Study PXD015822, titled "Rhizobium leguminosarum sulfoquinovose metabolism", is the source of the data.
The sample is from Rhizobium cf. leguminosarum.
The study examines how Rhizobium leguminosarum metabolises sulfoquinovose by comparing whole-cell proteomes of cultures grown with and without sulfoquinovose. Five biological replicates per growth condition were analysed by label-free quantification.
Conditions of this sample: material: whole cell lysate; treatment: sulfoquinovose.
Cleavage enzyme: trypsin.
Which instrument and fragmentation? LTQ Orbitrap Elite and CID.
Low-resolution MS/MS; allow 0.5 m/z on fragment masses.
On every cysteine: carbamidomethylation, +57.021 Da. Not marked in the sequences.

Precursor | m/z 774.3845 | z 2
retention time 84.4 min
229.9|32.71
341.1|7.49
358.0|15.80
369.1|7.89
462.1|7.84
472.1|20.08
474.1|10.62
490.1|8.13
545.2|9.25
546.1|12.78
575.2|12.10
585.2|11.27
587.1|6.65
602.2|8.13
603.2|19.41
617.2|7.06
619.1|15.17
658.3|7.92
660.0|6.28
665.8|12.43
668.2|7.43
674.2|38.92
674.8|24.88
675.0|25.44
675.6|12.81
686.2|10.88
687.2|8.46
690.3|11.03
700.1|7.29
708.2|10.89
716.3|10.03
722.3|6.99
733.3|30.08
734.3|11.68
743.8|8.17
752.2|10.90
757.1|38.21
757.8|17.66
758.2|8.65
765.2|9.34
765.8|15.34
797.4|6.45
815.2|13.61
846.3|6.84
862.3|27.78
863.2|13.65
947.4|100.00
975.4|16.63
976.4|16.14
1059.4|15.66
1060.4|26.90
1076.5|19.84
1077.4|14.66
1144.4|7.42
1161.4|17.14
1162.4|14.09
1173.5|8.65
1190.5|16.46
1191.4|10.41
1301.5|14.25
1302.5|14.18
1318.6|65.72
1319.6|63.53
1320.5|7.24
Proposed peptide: VTWWLENFNKPN
Match probability: 0.99
Mods: none
Chemical formula: C74H102N18O19
Theoretical neutral mass: 1546.7569 Da
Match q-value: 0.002
Neutral mass: 1546.754 Da
Specificity: one end was not made by the enzyme
Residues whose order the peaks leave open: V1-T2
Peaks accounted for: 229.9 -> y2, 341.1 -> y3-NH3, 358.0 -> y3, 369.1 -> b3-H2O, 472.1 -> y4, 545.2 -> a4, 602.2 -> y5-NH3, 619.1 -> y5, 658.3 -> a5, 668.2 -> b5-H2O, 674.2 -> y10++, 686.2 -> b5, 708.2 -> b11++, 733.3 -> y6, 734.3 -> y6 M+1, 765.2 -> parent-H2O++, 797.4 -> b6-H2O, 815.2 -> b6, 862.3 -> y7, 863.2 -> y7 M+1, 975.4 -> y8, 1059.4 -> b8-NH3, 1076.5 -> b8, 1077.4 -> b8 M+1, 1144.4 -> y9-NH3, 1161.4 -> y9, 1162.4 -> y9 M+1, 1173.5 -> b9-NH3, 1190.5 -> b9, 1191.4 -> b9 M+1, 1301.5 -> b10-NH3, 1302.5 -> b10-NH3 M+1, 1318.6 -> b10, 1319.6 -> b10 M+1